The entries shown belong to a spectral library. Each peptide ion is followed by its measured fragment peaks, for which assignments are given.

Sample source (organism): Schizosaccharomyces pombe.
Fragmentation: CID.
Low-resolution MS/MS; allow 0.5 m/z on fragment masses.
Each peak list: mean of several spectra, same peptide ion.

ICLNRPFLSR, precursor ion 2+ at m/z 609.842
262.20,26 [y2]
267.00,12
281.00,7
355.20,73
371.00,10
375.40,44 [y3]
442.20,10
470.20,22
504.00,5
522.40,69 [y4]
548.30,7
562.90,17
563.80,15
564.50,7
566.10,6
567.60,7
568.30,5
572.20,11
573.30,7
574.30,22
575.20,7
576.50,7
578.50,12
582.80,6
583.40,13 [b5-17]
584.50,13
585.60,11
586.40,7
588.00,16
591.20,27
592.30,72
593.50,6
594.50,9
595.70,7
597.20,15
597.70,18
598.90,8
600.80,100 [precursor-18^2+]
601.40,13
635.30,17
679.30,7 [b6-18]
686.70,6
697.30,74 [b6]
699.50,6
703.30,7
707.90,6
709.50,6
712.30,7
731.70,9
732.50,9
749.50,42
750.70,6
763.80,7
770.90,7
799.30,9
808.50,7
826.60,7
827.50,13 [b7-17]
844.40,44 [b7]
848.50,7
939.40,6 [b8-18]
957.40,46 [b8]
963.70,8
1044.50,15 [b9]
Match confidence: 90%

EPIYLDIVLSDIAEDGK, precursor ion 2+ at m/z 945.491
319.20,5 [y3]
392.30,6
448.20,11 [y4]
457.30,7
485.20,22 [b4-18]
519.20,19 [y5]
598.20,24 [b5-18]
599.40,8
632.40,16 [y6]
713.30,46 [b6-18]
747.40,40 [y7]
748.30,10 [y7 isotope]
776.00,10 [y14^2+]
798.50,7
816.40,9 [a7]
826.20,54
827.40,14
834.40,100 [y8]
835.40,16 [y8 isotope]
844.40,11 [b7]
844.90,6
859.70,6
892.40,7
901.10,6
907.40,5
909.50,10
910.50,14
911.40,5
913.70,5
915.30,6
918.30,6
919.70,9
923.10,8
925.50,59 [b8-18]
926.50,18 [b8-18 isotope]
927.50,27
929.40,10 [y9-18]
931.60,7
1028.50,6 [y10-18]
1038.40,26
1039.30,8
1046.40,83 [y10]
1047.50,20 [y10 isotope]
1056.60,16 [b9]
1057.60,5 [b9 isotope]
1125.50,24 [b10-18]
1126.60,6
1159.60,27 [y11]
1160.60,8 [y11 isotope]
1258.70,5 [b11]
1274.60,57 [y12]
1275.60,15 [y12 isotope]
1353.40,13
1354.60,6
1371.80,8 [b12]
1387.70,19 [y13]
1388.60,7 [y13 isotope]
1424.50,16
1442.70,8 [b13]
1443.70,5 [b13 isotope]
1550.70,15 [y14]
1553.50,6
1571.10,8
1686.70,7 [b15]
Match confidence: 99%

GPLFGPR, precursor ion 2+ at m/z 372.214
127.10,9 [a2]
129.10,2
147.10,3
175.20,2
240.20,29 [a3]
241.10,2
242.20,1
243.20,2
259.20,2
260.20,2
268.10,24 [b3]
269.10,2
272.20,4 [y2]
288.30,2
306.00,2
310.10,1
326.10,4
329.20,24 [y3]
330.20,2
331.30,1
332.10,1
336.70,2
337.20,3
341.10,2
342.30,2
343.00,1
344.20,1
346.30,1
349.70,19
350.90,1
353.20,3
354.20,9
355.30,6
356.10,23
357.50,2
361.20,5
363.10,17 [precursor-18^2+]
363.80,7
364.60,2
365.50,4
366.60,2
387.30,8
415.20,9 [b4]
416.30,1 [b4 isotope]
451.10,1
458.20,2
459.30,1
460.30,2
466.20,2
472.20,4 [b5]
473.20,1 [b5 isotope]
474.20,3
476.20,100 [y4]
477.20,10 [y4 isotope]
505.10,1
514.40,2
589.40,12 [y5]
590.40,2 [y5 isotope]
Match confidence: 99%

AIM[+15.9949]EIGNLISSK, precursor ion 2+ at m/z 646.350
234.20,4 [y2]
321.20,43 [y3]
332.10,6 [b3]
390.20,4
434.30,16 [y4]
461.30,15 [b4]
471.30,6
499.30,5
515.40,5
523.80,6
545.60,9
546.30,11 [a5]
547.60,7
554.40,59 [y10^2+]
556.30,16 [b5-18]
561.30,9
574.40,40 [b5]
593.50,8
605.30,12
609.70,5
610.90,21 [y11^2+]
614.30,8
615.50,9
615.90,4
617.40,5
619.60,23
621.50,6
623.60,10
624.80,12
625.60,10
626.40,5
628.00,26
628.30,25
629.40,13
630.40,8
631.30,17 [b6]
632.40,6 [b6 isotope]
633.90,19
635.00,13
636.70,55
637.50,25
661.40,16 [y6]
699.50,5
709.80,11
718.40,100 [y7]
719.50,5 [y7 isotope]
749.10,5
754.20,9
768.80,8
786.20,5
802.20,5
823.70,6
824.00,5
831.40,17 [y8]
837.10,4
841.50,10 [b8-17]
858.60,13 [b8]
953.50,5 [b9-18]
954.60,23 [b9-17]
960.50,23 [y9]
971.40,56 [b9]
972.50,6 [b9 isotope]
1058.40,8
1107.60,8 [y10]
Match confidence: 99%

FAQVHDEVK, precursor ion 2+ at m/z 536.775
183.00,4
191.20,6 [a2]
209.20,6
219.10,8 [b2]
228.20,7 [y2-18]
246.20,36 [y2]
247.20,5
262.20,6
281.10,21
292.20,6
298.90,4
310.20,17
347.10,18 [b3]
357.30,15 [y3-18]
375.20,9 [y3]
409.70,7
418.70,50
419.40,57
422.50,21
427.90,14 [y7^2+]
446.40,9 [b4]
463.30,29 [y8^2+]
479.90,7
481.10,5
488.30,9
490.30,23 [y4]
503.20,11
518.30,25
519.20,38
520.10,7
525.00,4
527.60,46 [precursor-18^2+]
528.50,19
580.30,5
583.20,17 [b5]
584.30,7 [b5 isotope]
591.30,4
609.40,8 [y5-18]
627.30,66 [y5]
628.40,16 [y5 isotope]
680.40,4 [b6-18]
698.40,22 [b6]
699.50,6 [b6 isotope]
708.40,4 [y6-18]
726.30,63 [y6]
727.40,17 [y6 isotope]
730.50,6
799.40,4 [a7]
809.50,4 [b7-18]
810.50,11
811.40,6
827.40,100 [b7]
828.40,28 [b7 isotope]
836.70,6
837.40,17 [y7-17]
838.40,4 [y7-17 isotope]
843.50,3
854.50,17 [y7]
855.50,6 [y7 isotope]
864.40,20
865.40,5
925.00,5
926.30,38 [b8]
927.40,15 [b8 isotope]
Match confidence: 99%

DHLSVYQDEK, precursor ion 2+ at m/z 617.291
222.20,3
235.00,12 [b2-18]
236.00,8
253.10,52 [b2]
254.10,5
258.20,12 [y2-18]
276.20,18 [y2]
277.20,3
320.20,3
348.20,18 [b3-18]
349.20,4
366.20,37 [b3]
367.30,5 [b3 isotope]
373.10,3 [y3-18]
391.20,6 [y3]
428.40,3
429.30,3
435.20,8 [b4-18]
453.30,6 [b4]
501.20,3 [y4-18]
502.00,4
516.30,8
517.20,3
519.30,6 [y4]
534.30,18 [b5-18]
535.20,5 [b5-18 isotope]
550.90,6
552.40,6 [b5]
560.00,29 [y9^2+]
561.20,3
563.40,3
565.00,4
568.50,3
577.80,7
578.50,3
581.70,6
586.40,3
590.80,12
591.40,4
682.20,36 [y5]
683.30,10 [y5 isotope]
697.30,3 [b6-18]
715.30,5 [b6]
781.40,17 [y6]
782.40,7 [y6 isotope]
787.40,4
843.50,6 [b7]
850.30,4
851.40,4
868.30,100 [y7]
869.40,36 [y7 isotope]
922.50,6
923.30,4
940.40,14 [b8-18]
941.40,5
958.30,25 [b8]
959.40,10 [b8 isotope]
963.40,3 [y8-18]
981.40,58 [y8]
982.40,24 [y8 isotope]
1069.20,3
1070.40,3 [b9-17]
1087.60,6 [b9]
1088.40,4 [b9 isotope]
Match confidence: 99%